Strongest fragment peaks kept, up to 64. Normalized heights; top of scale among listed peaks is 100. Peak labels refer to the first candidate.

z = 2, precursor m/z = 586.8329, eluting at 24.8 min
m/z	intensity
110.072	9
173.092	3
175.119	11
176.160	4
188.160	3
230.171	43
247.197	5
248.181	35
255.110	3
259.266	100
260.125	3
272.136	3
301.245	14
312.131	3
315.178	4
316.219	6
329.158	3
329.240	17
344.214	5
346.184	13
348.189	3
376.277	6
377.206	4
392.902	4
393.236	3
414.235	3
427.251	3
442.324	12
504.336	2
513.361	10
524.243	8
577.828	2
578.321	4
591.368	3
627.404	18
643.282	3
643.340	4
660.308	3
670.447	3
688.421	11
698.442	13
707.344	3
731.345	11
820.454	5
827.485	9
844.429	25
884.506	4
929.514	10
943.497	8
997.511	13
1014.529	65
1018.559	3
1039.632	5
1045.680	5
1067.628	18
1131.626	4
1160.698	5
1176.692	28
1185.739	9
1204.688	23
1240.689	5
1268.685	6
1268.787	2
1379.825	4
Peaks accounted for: 175.119: y1, 230.171: cleaved tag, 272.136: y2-17, 301.245: a1, 329.158: y3-17, 329.240: b1, 346.184: y3, 442.324: b2, 513.361: b3, 577.828: precursor-18^2, 578.321: precursor-17^2, 627.404: b4, 643.282: y6-17, 660.308: y6, 670.447: a5, 698.442: b5, 731.345: y7, 827.485: b6, 844.429: y8, 884.506: b7
Best candidate: [TMT6plex]-VIANAEGNR (confident, 99%)
Modifications: a TMT 6/10/11-plex tag on the N-terminus; Formula: C46[13C]4H86N15[15N]O16; Monoisotopic mass: 1171.6512 Da; Share of listed intensity explained: 32%; Cleavages seen: 8 of 8; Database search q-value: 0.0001; Protein match: Chaperone protein DnaK (dnaK, P17820); Species: Bacillus subtilis

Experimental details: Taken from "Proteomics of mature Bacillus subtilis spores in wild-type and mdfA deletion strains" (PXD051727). The origin of the sample is Bacillus subtilis PY79. Recorded for this sample: strain: PY79; material: mature spores; extract: high pH reversed-phase peptide fraction; fraction: 6. Proteolysis: trypsin. The experiment used Orbitrap Fusion as its mass spectrometer.